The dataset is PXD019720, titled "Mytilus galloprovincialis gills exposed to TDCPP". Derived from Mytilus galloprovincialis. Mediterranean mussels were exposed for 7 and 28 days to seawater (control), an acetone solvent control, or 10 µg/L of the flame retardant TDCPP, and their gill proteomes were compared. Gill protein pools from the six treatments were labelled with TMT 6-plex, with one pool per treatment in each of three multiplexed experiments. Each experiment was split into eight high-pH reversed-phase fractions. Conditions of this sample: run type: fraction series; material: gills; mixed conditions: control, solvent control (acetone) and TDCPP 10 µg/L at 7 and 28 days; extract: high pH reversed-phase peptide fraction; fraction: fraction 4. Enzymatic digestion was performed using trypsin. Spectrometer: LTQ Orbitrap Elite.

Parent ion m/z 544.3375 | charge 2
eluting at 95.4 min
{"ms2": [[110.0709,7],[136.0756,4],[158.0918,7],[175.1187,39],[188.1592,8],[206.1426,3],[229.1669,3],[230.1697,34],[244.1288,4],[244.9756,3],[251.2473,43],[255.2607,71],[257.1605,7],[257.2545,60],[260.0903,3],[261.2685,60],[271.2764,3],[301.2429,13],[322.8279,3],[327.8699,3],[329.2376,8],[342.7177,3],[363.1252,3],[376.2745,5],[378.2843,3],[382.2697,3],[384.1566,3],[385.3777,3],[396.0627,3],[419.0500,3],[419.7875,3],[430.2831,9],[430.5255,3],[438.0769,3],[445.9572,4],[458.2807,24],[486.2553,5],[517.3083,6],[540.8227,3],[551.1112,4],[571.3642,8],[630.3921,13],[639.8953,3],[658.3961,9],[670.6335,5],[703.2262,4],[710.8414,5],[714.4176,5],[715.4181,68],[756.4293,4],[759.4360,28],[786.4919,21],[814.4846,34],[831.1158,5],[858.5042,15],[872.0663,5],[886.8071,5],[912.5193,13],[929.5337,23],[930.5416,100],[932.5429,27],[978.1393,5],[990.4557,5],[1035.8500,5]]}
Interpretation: [+229.1629]-VEISGVVR
Confidence: firm
Elemental formula: C45[13C]4H87N12[15N]O14
Calculated monoisotopic mass: 1086.6600 Da
Matched intensity: 36%
Cleavages seen: 7 of 7
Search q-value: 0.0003
Protein match: EF-hand domain-containing protein (MGAL_10B005765, A0A8B6C0K7)
Location: 31-38
Measured neutral mass: 1086.660 Da
Stretches of unproven order: none
Fragment assignments:
b(5): 715.4181
y(1): 175.1187
intact tag: 230.1697
b(6): 814.4846
y(7): 759.4360
b(2): 458.2807
a(6): 786.4919
y(6): 630.3921
a(1): 301.2429
b(4): 658.3961
b(1): 329.2376
b(3): 571.3642
y(2)-NH3: 257.1605
y(1)-NH3: 158.0918
y(5): 517.3083
int. SGV: 244.1288